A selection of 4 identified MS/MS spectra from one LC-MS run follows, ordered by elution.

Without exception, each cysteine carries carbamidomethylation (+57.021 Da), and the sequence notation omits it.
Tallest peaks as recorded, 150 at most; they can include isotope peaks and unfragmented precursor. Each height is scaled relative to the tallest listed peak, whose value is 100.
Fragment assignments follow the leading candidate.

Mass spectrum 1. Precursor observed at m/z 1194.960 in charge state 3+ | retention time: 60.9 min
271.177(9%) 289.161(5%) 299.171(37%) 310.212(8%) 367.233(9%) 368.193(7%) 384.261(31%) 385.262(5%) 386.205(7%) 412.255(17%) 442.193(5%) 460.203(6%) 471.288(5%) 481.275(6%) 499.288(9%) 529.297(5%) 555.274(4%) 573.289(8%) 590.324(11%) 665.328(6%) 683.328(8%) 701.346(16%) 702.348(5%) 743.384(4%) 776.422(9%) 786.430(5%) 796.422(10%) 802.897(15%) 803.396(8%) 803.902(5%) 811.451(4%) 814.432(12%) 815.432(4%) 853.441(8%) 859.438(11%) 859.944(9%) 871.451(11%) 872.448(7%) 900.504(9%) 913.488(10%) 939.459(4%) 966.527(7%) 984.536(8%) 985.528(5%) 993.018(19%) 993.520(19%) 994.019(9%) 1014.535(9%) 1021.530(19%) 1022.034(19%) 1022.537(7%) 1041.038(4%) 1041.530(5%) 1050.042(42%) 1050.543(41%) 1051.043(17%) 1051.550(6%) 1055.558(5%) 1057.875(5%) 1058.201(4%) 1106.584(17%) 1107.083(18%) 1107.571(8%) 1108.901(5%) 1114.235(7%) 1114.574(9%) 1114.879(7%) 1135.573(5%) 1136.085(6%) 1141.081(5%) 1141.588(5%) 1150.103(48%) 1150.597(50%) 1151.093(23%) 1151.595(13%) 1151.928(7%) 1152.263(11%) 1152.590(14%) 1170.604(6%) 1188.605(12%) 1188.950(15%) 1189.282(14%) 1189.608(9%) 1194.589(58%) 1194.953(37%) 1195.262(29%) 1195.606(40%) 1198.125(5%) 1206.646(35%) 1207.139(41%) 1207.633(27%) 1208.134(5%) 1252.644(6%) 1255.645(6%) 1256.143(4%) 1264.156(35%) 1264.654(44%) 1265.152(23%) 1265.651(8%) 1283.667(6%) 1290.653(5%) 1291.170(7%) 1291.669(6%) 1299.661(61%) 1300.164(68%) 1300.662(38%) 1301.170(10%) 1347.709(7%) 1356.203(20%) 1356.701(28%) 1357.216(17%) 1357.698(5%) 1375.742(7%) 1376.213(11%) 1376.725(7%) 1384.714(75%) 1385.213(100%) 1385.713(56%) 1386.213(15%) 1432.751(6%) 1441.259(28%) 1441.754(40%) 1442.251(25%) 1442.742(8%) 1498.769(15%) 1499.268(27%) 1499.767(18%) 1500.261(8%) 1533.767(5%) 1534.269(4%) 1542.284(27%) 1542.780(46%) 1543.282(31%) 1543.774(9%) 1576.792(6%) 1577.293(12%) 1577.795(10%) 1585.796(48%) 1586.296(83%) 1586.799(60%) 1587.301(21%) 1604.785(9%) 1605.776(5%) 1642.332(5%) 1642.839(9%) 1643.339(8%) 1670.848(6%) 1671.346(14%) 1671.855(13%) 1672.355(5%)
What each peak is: 289.161 = y2 +NR, 590.324 = y5 +STI, 776.422 = y7 +SV, 913.488 = y8 +H, 1014.535 = y9 +T, 1252.644 = y11 +TH, 1604.785 = y15, 802.897 = y15++, 859.438 = y16++ +L, 993.018 = y19++ +PGL, 1021.530 = y20++ +G, 1050.042 = y21++ +G, 1106.584 = y22++ +L, 1150.103 = y23++ +S, 1206.646 = y24++ +I, 1264.156 = y25++ +D, 1299.661 = y26++ +A, 1356.203 = y27++ +L, 1384.714 = y28++ +G, 1441.259 = y29++ +L, 1498.769 = y30++ +D, 1542.284 = y31++ +S, 1585.796 = y32++ +S, 1642.332 = y33++ +L, 1670.848 = y34++ +G, 299.171 = b4, 412.255 = b5 +L, 499.288 = b6 +S, 701.346 = b8 +SD, 814.432 = b9 +L, 871.451 = b10 +G, 984.536 = b11 +L, 1055.558 = b12 +A, 1170.604 = b13 +D, 1283.667 = b14 +I, 573.289 = y5-NH3, 1041.038 = y21-H2O++, 1141.081 = y23-H2O++, 1290.653 = y26-H2O++, 1291.170 = y26-NH3++, 1347.709 = y27-NH3++, 1375.742 = y28-H2O++, 1376.213 = y28-NH3++, 1432.751 = y29-NH3++, 1576.792 = y32-H2O++, 481.275 = b6-H2O, 683.328 = b8-H2O, 796.422 = b9-H2O, 853.441 = b10-H2O, 966.527 = b11-H2O, 271.177 = a4, 384.261 = a5, 786.430 = a9, 1188.605 = precursor-H2O+++, 385.262 = a5 isotope, 702.348 = b8 isotope, 803.396 = y15++ isotope, 803.902 = y15++ 2nd isotope, 815.432 = b9 isotope, 859.944 = y16++ isotope, 872.448 = b10 isotope, 993.520 = y19++ isotope, 994.019 = y19++ 2nd isotope, 1022.034 = y20++ isotope, 1022.537 = y20++ 2nd isotope, 1050.543 = y21++ isotope, 1051.043 = y21++ 2nd isotope, 1051.550 = y21++ 3rd isotope, 1107.083 = y22++ isotope, 1141.588 = y23-H2O++ isotope, 1150.597 = y23++ isotope, 1151.093 = y23++ 2nd isotope, 1151.595 = y23++ 3rd isotope, 1188.950 = precursor-H2O+++ isotope, 1189.282 = precursor-H2O+++ 2nd isotope, 1189.608 = precursor-H2O+++ 3rd isotope, 1207.139 = y24++ isotope, 1207.633 = y24++ 2nd isotope, 1208.134 = y24++ 3rd isotope, 1264.654 = y25++ isotope, 1265.152 = y25++ 2nd isotope, 1265.651 = y25++ 3rd isotope, 1291.669 = y26-NH3++ isotope, 1300.164 = y26++ isotope, 1300.662 = y26++ 2nd isotope, 1301.170 = y26++ 3rd isotope, 1356.701 = y27++ isotope, 1376.725 = y28-NH3++ isotope, 1385.213 = y28++ isotope, 1385.713 = y28++ 2nd isotope, 1386.213 = y28++ 3rd isotope, 1441.754 = y29++ isotope, 1442.251 = y29++ 2nd isotope, 1442.742 = y29++ 3rd isotope, 1499.268 = y30++ isotope, 1499.767 = y30++ 2nd isotope, 1500.261 = y30++ 3rd isotope, 1542.780 = y31++ isotope, 1543.282 = y31++ 2nd isotope, 1543.774 = y31++ 3rd isotope, 1577.293 = y32-H2O++ isotope, 1577.795 = y32-H2O++ 2nd isotope, 1586.296 = y32++ isotope, 1586.799 = y32++ 2nd isotope, 1587.301 = y32++ 3rd isotope, 1605.776 = y15 isotope, 1642.839 = y33++ isotope, 1643.339 = y33++ 2nd isotope, 1671.346 = y34++ isotope, 1671.855 = y34++ 2nd isotope, 1672.355 = y34++ 3rd isotope
Peptide matches:
* GALGLSSDLGLADISLGGPGLLGGTHTHTHSVSTINR as its M+1 isotope (very high)
Molecular formula: C153H253N47O52; Protein's organism: Psylliodes chrysocephalus

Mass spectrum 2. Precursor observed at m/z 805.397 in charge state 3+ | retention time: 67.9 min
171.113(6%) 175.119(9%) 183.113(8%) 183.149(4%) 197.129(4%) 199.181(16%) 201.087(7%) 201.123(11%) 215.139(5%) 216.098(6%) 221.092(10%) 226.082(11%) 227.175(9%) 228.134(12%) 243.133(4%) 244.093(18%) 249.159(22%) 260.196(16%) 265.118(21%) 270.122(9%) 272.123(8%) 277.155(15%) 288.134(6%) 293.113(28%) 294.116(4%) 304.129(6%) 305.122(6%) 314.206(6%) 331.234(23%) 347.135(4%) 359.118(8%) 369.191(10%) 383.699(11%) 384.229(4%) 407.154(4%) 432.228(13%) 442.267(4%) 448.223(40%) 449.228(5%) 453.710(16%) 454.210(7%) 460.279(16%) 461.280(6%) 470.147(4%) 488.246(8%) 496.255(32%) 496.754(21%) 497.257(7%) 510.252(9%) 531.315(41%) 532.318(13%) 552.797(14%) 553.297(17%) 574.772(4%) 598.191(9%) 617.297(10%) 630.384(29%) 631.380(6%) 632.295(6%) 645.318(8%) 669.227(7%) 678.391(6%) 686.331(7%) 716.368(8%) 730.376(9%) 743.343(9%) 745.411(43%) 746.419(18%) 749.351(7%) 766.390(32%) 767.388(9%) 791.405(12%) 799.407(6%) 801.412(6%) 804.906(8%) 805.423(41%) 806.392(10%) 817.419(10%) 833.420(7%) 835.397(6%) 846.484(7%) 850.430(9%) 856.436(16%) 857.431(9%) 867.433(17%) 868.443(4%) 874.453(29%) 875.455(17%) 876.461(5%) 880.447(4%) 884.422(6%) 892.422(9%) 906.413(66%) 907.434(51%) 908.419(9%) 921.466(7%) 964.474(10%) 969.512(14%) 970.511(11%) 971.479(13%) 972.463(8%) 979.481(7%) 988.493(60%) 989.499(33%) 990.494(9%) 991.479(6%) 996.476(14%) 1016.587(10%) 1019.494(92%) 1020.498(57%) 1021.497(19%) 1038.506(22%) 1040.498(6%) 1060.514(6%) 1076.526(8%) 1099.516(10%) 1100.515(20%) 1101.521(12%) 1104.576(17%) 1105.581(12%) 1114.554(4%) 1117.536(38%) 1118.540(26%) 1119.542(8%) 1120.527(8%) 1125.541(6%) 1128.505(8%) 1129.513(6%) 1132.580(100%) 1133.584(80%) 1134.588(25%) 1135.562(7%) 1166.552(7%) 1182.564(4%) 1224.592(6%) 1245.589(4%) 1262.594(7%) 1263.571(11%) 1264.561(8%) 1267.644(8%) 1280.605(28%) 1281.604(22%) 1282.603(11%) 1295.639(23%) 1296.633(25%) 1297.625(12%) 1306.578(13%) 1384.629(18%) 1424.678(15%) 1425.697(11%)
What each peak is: 260.196 = y2 +LK, 331.234 = y3 +A, 460.279 = y4 +E, 531.315 = y5 +A, 630.384 = y6 +V, 745.411 = y7 +D, 874.453 = y8 +E, 988.493 = y9 +N, 1117.536 = y10 +E, 1280.605 = y11 +Y, 221.092 = b2 +YG, 906.413 = b7, 453.710 = b7++, 1019.494 = b8 +I, 510.252 = b8++, 1132.580 = b9 +L, 1295.639 = b10 +Y, 1424.678 = b11 +E, 314.206 = y3-NH3, 442.267 = y4-H2O, 856.436 = y8-H2O, 1100.515 = y10-NH3, 1262.594 = y11-H2O, 1263.571 = y11-NH3, 632.295 = y11-NH3++, 1267.644 = a10, 171.113 = internal GL, 199.181 = internal IL-CO, 201.087 = internal AE, 216.098 = internal EN-CO, 226.082 = internal EN-H2O, 227.175 = internal IL, 244.093 = internal EN, 249.159 = internal LY-CO, 265.118 = internal YE-CO, 272.123 = internal AEA, 277.155 = internal LY, 293.113 = internal YE, 359.118 = internal NED, 407.154 = internal YEN, 294.116 = internal YE isotope, 454.210 = b7++ isotope, 461.280 = y4 isotope, 532.318 = y5 isotope, 746.419 = y7 isotope, 875.455 = y8 isotope, 876.461 = y8 2nd isotope, 989.499 = y9 isotope, 990.494 = y9 2nd isotope, 1020.498 = b8 isotope, 1021.497 = b8 2nd isotope, 1101.521 = y10-NH3 isotope, 1118.540 = y10 isotope, 1119.542 = y10 2nd isotope, 1133.584 = b9 isotope, 1134.588 = b9 2nd isotope, 1281.604 = y11 isotope, 1282.603 = y11 2nd isotope, 1296.633 = b10 isotope, 1297.625 = b10 2nd isotope
Peptide matches:
* YGLWRDDILYENEDVAEALK as its M+2 isotope (very high)
Molecular formula: C109H162N26O36; Protein's organism: Psylliodes chrysocephalus

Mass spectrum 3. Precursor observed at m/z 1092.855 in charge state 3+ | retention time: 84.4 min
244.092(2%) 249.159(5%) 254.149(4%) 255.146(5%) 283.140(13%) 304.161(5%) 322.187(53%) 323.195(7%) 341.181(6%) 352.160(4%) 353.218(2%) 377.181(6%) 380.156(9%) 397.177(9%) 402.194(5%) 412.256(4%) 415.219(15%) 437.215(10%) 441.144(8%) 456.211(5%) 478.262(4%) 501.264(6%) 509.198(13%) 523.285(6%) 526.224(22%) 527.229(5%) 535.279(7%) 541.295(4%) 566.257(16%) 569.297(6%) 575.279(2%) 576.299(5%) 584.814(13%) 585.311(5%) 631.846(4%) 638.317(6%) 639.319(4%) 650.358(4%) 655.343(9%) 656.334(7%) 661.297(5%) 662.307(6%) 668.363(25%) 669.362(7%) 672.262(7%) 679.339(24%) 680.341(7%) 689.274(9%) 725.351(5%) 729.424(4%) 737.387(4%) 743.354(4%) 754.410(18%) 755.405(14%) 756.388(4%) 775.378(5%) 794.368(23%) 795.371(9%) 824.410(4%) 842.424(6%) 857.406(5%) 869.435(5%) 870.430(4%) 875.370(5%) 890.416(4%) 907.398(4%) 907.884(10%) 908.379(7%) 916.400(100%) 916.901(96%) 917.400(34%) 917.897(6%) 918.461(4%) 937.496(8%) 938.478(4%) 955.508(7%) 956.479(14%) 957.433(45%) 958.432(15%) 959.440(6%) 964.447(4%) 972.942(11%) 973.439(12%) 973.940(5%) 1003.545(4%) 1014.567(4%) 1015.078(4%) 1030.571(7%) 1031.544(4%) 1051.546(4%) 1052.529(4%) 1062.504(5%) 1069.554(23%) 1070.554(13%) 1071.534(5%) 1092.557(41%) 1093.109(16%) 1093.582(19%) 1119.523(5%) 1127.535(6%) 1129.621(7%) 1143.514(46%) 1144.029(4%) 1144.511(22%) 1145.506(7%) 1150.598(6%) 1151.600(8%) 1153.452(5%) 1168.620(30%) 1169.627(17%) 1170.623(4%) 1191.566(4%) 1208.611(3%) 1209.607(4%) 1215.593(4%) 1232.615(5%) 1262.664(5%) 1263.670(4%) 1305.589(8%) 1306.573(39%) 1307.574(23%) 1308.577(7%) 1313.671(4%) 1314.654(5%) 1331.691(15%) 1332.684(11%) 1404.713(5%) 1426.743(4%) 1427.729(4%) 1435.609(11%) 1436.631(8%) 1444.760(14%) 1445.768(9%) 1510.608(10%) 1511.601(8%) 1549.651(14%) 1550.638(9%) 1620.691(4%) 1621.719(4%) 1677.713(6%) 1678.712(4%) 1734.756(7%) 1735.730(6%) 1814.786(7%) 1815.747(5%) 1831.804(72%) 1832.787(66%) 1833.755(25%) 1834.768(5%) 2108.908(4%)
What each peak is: 322.187 = y2 +FR, 437.215 = y3 +D, 566.257 = y4 +E, 679.339 = y5 +I, 794.368 = y6 +D, 957.433 = y7 +Y, 1143.514 = y8 +W, 1306.573 = y9 +Y, 1435.609 = y10 +E, 1549.651 = y11 +N, 1620.691 = y12 +A, 1677.713 = y13 +G, 1734.756 = y14 +G, 1831.804 = y15 +P, 916.400 = y15++, 972.942 = y16++ +L, 415.219 = b4, 569.297 = b6 +PG, 668.363 = b7 +V, 842.424 = b9 +SS, 955.508 = b10 +I, 1069.554 = b11 +N, 1168.620 = b12 +V, 1331.691 = b13 +Y, 1444.760 = b14 +L, 662.307 = y5-NH3, 1814.786 = y15-NH3, 907.398 = y15-H2O++, 907.884 = y15-NH3++, 650.358 = b7-H2O, 737.387 = b8-H2O, 824.410 = b9-H2O, 937.496 = b10-H2O, 1051.546 = b11-H2O, 1052.529 = b11-NH3, 1150.598 = b12-H2O, 1151.600 = b12-NH3, 1313.671 = b13-H2O, 1314.654 = b13-NH3, 1426.743 = b14-H2O, 1427.729 = b14-NH3, 541.295 = a6, 244.092 = internal NE, 254.149 = internal PGV, 283.140 = internal PGGA, 341.181 = internal PGVS, 377.181 = internal NVY, 526.224 = internal PGGANE, 527.229 = internal PGGANE isotope, 669.362 = b7 isotope, 680.341 = y5 isotope, 795.371 = y6 isotope, 908.379 = y15-NH3++ isotope, 916.901 = y15++ isotope, 917.400 = y15++ 2nd isotope, 917.897 = y15++ 3rd isotope, 958.432 = y7 isotope, 959.440 = y7 2nd isotope, 973.439 = y16++ isotope, 973.940 = y16++ 2nd isotope, 1070.554 = b11 isotope, 1144.511 = y8 isotope, 1145.506 = y8 2nd isotope, 1169.627 = b12 isotope, 1170.623 = b12 2nd isotope, 1307.574 = y9 isotope, 1308.577 = y9 2nd isotope, 1332.684 = b13 isotope, 1445.768 = b14 isotope, 1678.712 = y13 isotope
Peptide matches:
* VISDPGVSSINVYLPGGANEYWYDIEDFR as its M+1 isotope (very high)
Molecular formula: C150H215N35O48; Protein's organism: Psylliodes chrysocephalus

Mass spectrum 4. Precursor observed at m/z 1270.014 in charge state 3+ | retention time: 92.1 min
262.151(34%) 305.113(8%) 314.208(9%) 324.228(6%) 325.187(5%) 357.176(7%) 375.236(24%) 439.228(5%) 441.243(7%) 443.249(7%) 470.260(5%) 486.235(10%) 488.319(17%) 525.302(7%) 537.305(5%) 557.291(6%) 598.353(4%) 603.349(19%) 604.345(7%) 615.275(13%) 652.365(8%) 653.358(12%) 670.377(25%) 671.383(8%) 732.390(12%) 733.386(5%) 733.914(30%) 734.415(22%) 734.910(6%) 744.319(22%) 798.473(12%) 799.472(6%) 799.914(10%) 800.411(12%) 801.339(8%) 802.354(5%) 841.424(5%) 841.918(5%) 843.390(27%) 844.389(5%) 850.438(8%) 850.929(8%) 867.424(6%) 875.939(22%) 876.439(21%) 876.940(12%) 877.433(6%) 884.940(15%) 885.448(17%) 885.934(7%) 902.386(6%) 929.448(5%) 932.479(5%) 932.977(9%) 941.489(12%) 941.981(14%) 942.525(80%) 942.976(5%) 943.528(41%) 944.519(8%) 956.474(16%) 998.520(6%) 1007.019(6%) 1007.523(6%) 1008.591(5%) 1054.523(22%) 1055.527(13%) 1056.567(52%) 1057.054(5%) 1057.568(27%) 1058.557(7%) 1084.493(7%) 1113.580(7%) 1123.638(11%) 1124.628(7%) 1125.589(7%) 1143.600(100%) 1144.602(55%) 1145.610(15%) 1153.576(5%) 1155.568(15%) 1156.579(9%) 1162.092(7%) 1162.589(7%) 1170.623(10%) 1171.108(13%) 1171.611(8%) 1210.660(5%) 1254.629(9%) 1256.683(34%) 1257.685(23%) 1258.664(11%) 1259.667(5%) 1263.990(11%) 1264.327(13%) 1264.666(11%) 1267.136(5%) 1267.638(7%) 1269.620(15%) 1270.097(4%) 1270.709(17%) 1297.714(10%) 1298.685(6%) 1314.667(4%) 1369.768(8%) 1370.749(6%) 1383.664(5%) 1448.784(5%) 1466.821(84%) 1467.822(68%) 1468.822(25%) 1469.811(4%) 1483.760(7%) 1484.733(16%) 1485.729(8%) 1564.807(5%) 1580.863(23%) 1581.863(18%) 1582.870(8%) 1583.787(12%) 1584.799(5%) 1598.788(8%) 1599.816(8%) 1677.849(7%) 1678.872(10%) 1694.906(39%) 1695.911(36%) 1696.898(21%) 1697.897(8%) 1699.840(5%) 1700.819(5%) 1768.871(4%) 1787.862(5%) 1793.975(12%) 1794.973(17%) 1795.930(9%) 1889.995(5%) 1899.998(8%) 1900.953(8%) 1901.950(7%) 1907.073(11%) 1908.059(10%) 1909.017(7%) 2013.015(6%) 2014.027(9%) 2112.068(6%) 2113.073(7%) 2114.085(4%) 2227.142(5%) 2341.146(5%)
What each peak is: 262.151 = y2 +SR, 375.236 = y3 +I, 488.319 = y4 +I, 603.349 = y5 +D, 732.390 = y6 +E, 942.525 = y8 +PL, 1056.567 = y9 +N, 1143.600 = y10 +S, 1256.683 = y11 +L, 1369.768 = y12 +L, 1466.821 = y13 +P, 733.914 = y13++, 1580.863 = y14 +N, 1694.906 = y15 +N, 1793.975 = y16 +V, 1907.073 = y17 +L, 1298.685 = y23++, 314.208 = b3 +SIL, 443.249 = b4 +E, 557.291 = b5 +N, 670.377 = b6 +L, 798.473 = b7 +K, 1123.638 = b10 +PLD, 1210.660 = b11 +S, 1297.714 = b12 +S, 1483.760 = b13 +W, 1598.788 = b14 +D, 799.914 = b14++, 1699.840 = b15 +T, 850.438 = b15++, 1007.019 = b18++ +SIL, 1113.580 = b20++ +VN, 1170.623 = b21++ +N, 1125.589 = y10-H2O, 652.365 = b6-H2O, 653.358 = b6-NH3, 841.424 = b15-H2O++, 1768.871 = b16-H2O, 884.940 = b16-H2O++, 941.489 = b17-H2O++, 998.520 = b18-NH3++, 1162.092 = b21-NH3++, 324.228 = internal PLL, 325.187 = internal NPL, 357.176 = internal LEN, 439.228 = internal NNPL, 441.243 = internal LVNN, 470.260 = internal ILEN, 525.302 = internal PLLSN, 671.383 = b6 isotope, 734.415 = y13++ isotope, 734.910 = y13++ 2nd isotope, 799.472 = b7 isotope, 800.411 = b14++ isotope, 841.918 = b15-H2O++ isotope, 885.448 = b16-H2O++ isotope, 943.528 = y8 isotope, 1007.523 = b18++ isotope, 1057.568 = y9 isotope, 1144.602 = y10 isotope, 1145.610 = y10 2nd isotope, 1162.589 = b21-NH3++ isotope, 1257.685 = y11 isotope, 1467.822 = y13 isotope, 1468.822 = y13 2nd isotope, 1581.863 = y14 isotope, 1582.870 = y14 2nd isotope, 1695.911 = y15 isotope, 1794.973 = y16 isotope
Peptide matches:
* SILENLKPLDSSWDTSILVNNPLLSNPLEDIISR as its M+2 isotope (very high)
Molecular formula: C169H277N43O56; Protein's organism: Psylliodes chrysocephalus

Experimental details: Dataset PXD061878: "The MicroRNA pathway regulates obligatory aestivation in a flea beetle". The sample originates from Psylliodes chrysocephalus. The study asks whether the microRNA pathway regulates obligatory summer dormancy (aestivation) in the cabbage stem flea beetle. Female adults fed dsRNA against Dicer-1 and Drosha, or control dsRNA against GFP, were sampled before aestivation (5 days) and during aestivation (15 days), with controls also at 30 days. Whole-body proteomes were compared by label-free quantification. Conditions of this sample: material: whole body, adult females (pool of 4). The proteins had been digested by trypsin. The instrument was Q Exactive, and the fragmentation method was HCD.